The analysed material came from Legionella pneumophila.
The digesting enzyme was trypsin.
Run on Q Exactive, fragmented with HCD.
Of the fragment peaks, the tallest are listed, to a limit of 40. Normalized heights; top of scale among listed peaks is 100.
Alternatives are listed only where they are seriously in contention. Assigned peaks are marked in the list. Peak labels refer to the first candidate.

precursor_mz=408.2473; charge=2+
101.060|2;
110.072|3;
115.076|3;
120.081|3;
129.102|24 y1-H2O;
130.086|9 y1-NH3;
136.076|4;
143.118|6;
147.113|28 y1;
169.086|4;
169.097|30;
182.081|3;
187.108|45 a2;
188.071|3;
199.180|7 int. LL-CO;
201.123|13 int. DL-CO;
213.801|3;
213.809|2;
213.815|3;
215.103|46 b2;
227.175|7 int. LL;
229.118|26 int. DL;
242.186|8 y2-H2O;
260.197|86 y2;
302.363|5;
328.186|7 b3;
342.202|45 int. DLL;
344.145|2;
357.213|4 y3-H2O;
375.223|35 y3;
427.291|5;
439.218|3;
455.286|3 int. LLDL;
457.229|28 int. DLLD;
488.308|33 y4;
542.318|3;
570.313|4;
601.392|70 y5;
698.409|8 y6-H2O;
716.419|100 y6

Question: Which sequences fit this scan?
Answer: VDLLDLK
Reliability: 99%
Close rivals: -

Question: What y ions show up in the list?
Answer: y1, y2, y3, y4, y5 and y6.

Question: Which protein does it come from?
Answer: Type 4 coupling protein DotL (dotL, Q5ZYC6), residues 545 to 551.